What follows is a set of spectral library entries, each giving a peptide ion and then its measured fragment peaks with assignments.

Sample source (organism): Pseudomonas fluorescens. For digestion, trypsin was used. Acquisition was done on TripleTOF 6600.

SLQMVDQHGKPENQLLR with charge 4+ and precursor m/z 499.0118
[86.10, 6](L/I immonium)  [101.07, 2](Q immonium)  [129.10, 1]  [173.13, 14](a(2))  [201.12, 6](b(2))  [284.20, 1]  [411.58, 1]  [482.01, 1]  [488.31, 1]  [500.95, 6]
[548.26, 1]  [592.31, 3]  [605.29, 10]  [643.39, 2](y(5))  [672.44, 2]  [676.36, 2]  [699.38, 1]  [717.88, 2](y(12)(2+))  [718.37, 5]  [773.43, 1]
[789.45, 3]  [869.48, 15](y(7))  [888.48, 3]  [999.59, 25]  [1001.57, 32]  [1054.60, 2](y(9))  [1191.66, 1](y(10))  [1533.81, 3](y(13))  [1664.86, 6](y(14))  [1775.91, 15](y(15)-NH3)
[1792.92, 17](y(15))  [1993.04, 100](parent)
Confidence: confident, 99%

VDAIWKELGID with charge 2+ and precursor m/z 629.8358
[86.10, 16](L/I immonium)  [120.08, 3]  [129.10, 2]  [143.12, 2]  [159.09, 2](W immonium)  [187.10, 2]  [215.10, 7](b(2))  [286.14, 13](b(3))  [298.16, 2]  [371.23, 3](a(4))
[399.22, 3](b(4))  [401.22, 3]  [500.28, 3]  [541.34, 2]  [551.32, 2]  [557.30, 2]  [585.31, 4](b(5))  [597.29, 2]  [614.33, 2]  [615.33, 2]
[617.33, 3]  [631.66, 3]  [632.04, 5]  [662.42, 2]  [666.35, 2]  [674.37, 9](y(6))  [686.36, 6]  [701.38, 4]  [703.38, 3]  [727.41, 4]
[743.39, 2]  [753.39, 2]  [755.43, 2]  [763.45, 6]  [770.43, 2]  [772.42, 6]  [789.88, 2]  [790.36, 2]  [803.46, 2]  [824.41, 2](b(7)-H2O)
[825.44, 2]  [826.46, 3]  [833.42, 5]  [842.44, 2](b(7))  [848.97, 2]  [860.45, 41](y(7))  [897.55, 2]  [905.42, 2]  [911.52, 2]  [913.48, 2]
[955.52, 8](b(8))  [973.54, 5](y(8))  [1002.47, 2]  [1012.54, 25](b(9))  [1044.56, 7](y(9))  [1125.63, 2](b(10))  [1159.61, 5](y(10))  [1175.64, 7]  [1258.66, 100](parent)  [1260.21, 2]
[1262.63, 4]  [1481.69, 3]  [1563.90, 2]  [1691.83, 4]
Confidence: confident, 99%